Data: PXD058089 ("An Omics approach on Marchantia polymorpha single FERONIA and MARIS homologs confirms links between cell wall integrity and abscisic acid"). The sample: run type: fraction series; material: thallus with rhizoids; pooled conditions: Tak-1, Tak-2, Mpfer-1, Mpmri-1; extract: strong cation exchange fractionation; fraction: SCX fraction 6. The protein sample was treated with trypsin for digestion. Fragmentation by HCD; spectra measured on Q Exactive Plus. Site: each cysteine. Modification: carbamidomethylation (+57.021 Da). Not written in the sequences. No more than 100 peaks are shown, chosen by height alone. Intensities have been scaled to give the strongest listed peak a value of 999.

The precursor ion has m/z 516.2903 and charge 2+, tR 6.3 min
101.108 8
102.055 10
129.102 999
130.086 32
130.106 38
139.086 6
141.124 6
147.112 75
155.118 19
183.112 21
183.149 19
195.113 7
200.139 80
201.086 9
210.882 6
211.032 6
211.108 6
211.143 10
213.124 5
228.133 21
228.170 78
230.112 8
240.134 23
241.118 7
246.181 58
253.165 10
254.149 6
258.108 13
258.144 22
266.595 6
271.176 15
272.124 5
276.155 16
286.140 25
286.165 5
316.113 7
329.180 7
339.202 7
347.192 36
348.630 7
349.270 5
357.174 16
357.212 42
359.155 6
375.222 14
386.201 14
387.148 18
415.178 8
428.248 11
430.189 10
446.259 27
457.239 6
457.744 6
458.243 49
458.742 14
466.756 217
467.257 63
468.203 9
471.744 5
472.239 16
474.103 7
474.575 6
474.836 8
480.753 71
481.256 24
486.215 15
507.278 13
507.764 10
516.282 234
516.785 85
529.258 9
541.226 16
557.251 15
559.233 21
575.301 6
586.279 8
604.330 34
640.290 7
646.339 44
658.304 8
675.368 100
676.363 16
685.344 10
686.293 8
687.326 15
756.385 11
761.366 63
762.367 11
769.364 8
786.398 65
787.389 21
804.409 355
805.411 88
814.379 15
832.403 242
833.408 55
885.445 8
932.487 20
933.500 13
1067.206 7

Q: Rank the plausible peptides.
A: VKEATQEVK, firm, 99%

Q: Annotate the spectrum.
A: {"101.11": "imm. K", "102.06": "imm. E", "129.10": "y_1-H2O", "130.09": "y_1-NH3", "130.11": "y_1-H2O 13C", "147.11": "y_1", "211.14": "b_2-NH3", "228.17": "b_2", "246.18": "y_2", "329.18": "b_6²⁺", "339.20": "b_3-H2O", "357.17": "internal QEV", "357.21": "b_3", "359.16": "internal TQE", "375.22": "y_3", "428.25": "b_4", "458.24": "y_8-NH3²⁺", "458.74": "y_8-NH3²⁺ 13C", "466.76": "y_8²⁺", "467.26": "y_8²⁺ 13C", "604.33": "y_5", "675.37": "y_6", "769.36": "b_7-NH3", "786.40": "b_7", "787.39": "y_7-NH3", "804.41": "y_7", "805.41": "y_7 13C"}

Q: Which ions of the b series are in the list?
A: b2, b3, b4, b6 and b7.